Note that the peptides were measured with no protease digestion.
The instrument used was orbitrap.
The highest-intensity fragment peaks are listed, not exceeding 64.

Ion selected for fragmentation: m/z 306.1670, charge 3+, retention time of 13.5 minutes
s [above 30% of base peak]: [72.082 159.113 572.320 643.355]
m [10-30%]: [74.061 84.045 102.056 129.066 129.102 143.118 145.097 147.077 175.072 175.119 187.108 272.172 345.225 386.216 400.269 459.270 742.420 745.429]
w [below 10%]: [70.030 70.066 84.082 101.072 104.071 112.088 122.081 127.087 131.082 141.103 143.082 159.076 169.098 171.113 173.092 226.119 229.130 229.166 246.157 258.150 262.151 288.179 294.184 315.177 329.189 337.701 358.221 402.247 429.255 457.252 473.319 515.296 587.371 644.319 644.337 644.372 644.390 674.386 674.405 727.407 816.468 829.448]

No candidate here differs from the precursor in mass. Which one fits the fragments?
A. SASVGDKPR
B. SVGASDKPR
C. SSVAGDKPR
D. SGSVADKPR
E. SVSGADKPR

Answer: C

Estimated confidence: firm
Peak assignments:
* 643.355 = y6
* 572.320 = y5
* 72.082 = immonium V
* 159.113 = internal SV-CO
* 147.077 = a2
* 400.269 = y3
* 175.119 = y1
* 129.066 = internal AG
* 272.172 = y2
* 187.108 = internal SV
* 742.420 = y7
* 143.118 = internal VA-CO
* 175.072 = b2
* 171.113 = internal VA
* 101.072 = internal AG-CO
* 829.448 = y8
* 84.082 = immonium K-NH3
* 70.066 = immonium P
* 515.296 = y4
* 169.098 = internal SV-H2O
* 258.150 = y4++
* 112.088 = immonium R-NH3